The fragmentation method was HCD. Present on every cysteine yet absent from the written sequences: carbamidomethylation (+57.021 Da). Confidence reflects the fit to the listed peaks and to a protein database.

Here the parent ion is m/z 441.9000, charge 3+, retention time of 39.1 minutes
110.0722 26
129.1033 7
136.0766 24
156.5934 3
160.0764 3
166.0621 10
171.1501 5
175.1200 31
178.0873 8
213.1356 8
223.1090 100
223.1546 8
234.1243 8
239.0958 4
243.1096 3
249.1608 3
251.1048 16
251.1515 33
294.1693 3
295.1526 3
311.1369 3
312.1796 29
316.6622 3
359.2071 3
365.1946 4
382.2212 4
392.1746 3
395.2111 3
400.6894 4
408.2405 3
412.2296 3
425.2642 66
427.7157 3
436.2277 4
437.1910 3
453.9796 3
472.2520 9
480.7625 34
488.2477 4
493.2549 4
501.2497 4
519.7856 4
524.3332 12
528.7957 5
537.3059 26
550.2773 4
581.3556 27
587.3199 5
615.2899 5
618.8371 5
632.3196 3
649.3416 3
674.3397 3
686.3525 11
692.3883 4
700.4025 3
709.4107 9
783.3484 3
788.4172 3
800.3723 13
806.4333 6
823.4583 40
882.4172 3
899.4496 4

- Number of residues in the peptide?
  The peptide is 11 residues long.

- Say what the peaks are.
  223.1090: a2
425.2642: y3
823.4583: y7
480.7625: y8²⁺
251.1515: internal LH
175.1200: y1
312.1796: y2
581.3556: y5
110.0722: imm H
537.3059: y9²⁺
136.0766: imm Y
251.1048: b2
800.3723: b7
524.3332: y4
709.4107: y6
472.2520: y8-NH3²⁺
223.1546: internal LH-CO
213.1356: y3²⁺
806.4333: y7-NH3
528.7957: y9-NH3²⁺
618.8371: y10²⁺
615.2899: b5
436.2277: precursor-NH3³⁺
899.4496: b8
365.1946: internal LHN
400.6894: b7²⁺
501.2497: b4
692.3883: y6-NH3
493.2549: internal LHNQ
392.1746: b7-NH3²⁺
295.1526: y2-NH3
156.5934: y2²⁺
783.3484: b7-NH3
882.4172: b8-NH3
412.2296: y7²⁺
437.1910: internal HNQG
408.2405: y3-NH3
294.1693: y2-H2O
243.1096: internal NQ

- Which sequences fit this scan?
  SYLHNQGVIHR - highly likely

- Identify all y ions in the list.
  y1, y2, y3, y4, y5, y6, y7, y8, y9 and y10.

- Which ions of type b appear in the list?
  b2, b4, b5, b7 and b8.

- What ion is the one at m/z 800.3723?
  m/z 800.3723 is assigned as b7, that is, the first 7 residues (SYLHNQG), charge 1+.